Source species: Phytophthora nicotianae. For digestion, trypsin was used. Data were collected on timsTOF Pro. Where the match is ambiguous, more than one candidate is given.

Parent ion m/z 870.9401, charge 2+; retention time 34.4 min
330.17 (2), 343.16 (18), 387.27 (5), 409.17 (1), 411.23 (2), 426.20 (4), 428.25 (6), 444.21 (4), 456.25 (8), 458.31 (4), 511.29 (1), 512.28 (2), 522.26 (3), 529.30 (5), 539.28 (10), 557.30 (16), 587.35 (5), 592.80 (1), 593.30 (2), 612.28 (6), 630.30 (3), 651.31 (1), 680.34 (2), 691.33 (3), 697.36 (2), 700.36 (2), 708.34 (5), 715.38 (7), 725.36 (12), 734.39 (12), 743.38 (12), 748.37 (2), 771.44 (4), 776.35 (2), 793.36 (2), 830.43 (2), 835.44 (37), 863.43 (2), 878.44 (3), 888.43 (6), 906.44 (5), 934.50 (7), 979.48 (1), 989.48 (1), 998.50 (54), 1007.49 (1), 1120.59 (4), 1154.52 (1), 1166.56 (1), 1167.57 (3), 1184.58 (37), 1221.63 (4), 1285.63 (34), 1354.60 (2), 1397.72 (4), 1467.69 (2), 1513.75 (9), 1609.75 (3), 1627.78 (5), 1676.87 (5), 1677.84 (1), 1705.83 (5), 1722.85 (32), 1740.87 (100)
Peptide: LNDLTWYTM[+15.9949]EALVR
Probability: 99%
Mods: oxidation on M9
Calculated mass: 1739.8553 Da
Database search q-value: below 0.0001
Interpreted peaks: 330.17: DLT internal; 343.16: b3; 387.27: y3; 428.25: a4; 456.25: b4; 458.31: y4; 529.30: a5; 539.28: b5-H2O; 557.30: b5; 587.35: y5; 592.80: y9++; 715.38: a6; 725.36: b6-H2O; 734.39: y6; 743.38: b6; 748.37: y12-H2O++; 771.44: y7-CH4SO; 835.44: y7; 878.44: a7; 888.43: b7-H2O; 906.44: b7; 934.50: y8-CH4SO; 989.48: b8-H2O; 998.50: y8; 1007.49: b8; 1120.59: y9-CH4SO; 1154.52: b9; 1166.56: y9-H2O; 1184.58: y9; 1221.63: y10-CH4SO; 1285.63: y10; 1354.60: b11; 1467.69: b12; 1513.75: y12; 1627.78: y13; 1740.87: precursor